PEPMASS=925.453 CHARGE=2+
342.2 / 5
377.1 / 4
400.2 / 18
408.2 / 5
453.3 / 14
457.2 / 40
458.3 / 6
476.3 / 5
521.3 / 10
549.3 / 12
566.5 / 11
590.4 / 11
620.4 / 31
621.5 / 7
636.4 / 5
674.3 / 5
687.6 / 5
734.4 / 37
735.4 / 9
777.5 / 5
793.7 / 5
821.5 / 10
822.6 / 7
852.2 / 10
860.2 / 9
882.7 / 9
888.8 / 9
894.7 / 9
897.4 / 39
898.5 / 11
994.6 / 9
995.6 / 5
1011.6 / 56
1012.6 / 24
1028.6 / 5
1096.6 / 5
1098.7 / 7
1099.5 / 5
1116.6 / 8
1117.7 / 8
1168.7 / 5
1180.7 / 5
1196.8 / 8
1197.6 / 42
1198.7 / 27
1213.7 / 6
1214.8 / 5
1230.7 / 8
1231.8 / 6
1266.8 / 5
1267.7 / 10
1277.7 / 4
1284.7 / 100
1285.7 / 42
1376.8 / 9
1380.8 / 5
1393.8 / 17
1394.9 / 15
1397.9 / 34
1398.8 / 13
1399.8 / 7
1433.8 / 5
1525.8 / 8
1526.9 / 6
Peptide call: (+57.02)-GPLQLSWNYNYGPAGR, 0.20; alternatively (+57.02)-GPIQLSWNYNYGPAGR, 0.20
Precursor neutral mass: 1848.891 Da
What each peak is (best match):
* 400.2 = y4
* 453.3 = b4
* 457.2 = y5
* 458.3 = y5+i
* 549.3 = b5-17
* 566.5 = b5
* 620.4 = y6
* 621.5 = y6+i
* 636.4 = b6-17
* 734.4 = y7
* 735.4 = y7+i
* 821.5 = b7-18
* 897.4 = y8
* 898.5 = y8+i
* 994.6 = y9-17
* 995.6 = y9-17+i
* 1011.6 = y9
* 1012.6 = y9+i
* 1098.7 = b9-18
* 1116.6 = b9
* 1180.7 = y10-17
* 1197.6 = y10
* 1198.7 = y10+i
* 1213.7 = b10-17
* 1214.8 = b10-17+i
* 1230.7 = b10
* 1231.8 = b10+i
* 1266.8 = y11-18
* 1267.7 = y11-17
* 1284.7 = y11
* 1285.7 = y11+i
* 1376.8 = b11-17
* 1380.8 = y12-17
* 1393.8 = b11
* 1394.9 = b11+i
* 1397.9 = y12
* 1398.8 = y12+i
* 1433.8 = b12-17
* 1525.8 = y13
* 1526.9 = y13+i

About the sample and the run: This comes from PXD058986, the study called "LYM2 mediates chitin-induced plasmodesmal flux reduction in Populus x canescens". The analysed material came from Populus tremula x Populus alba. Cleaved with trypsin. Acquired on LTQ Orbitrap Velos. Fragment tolerance: 0.5 m/z.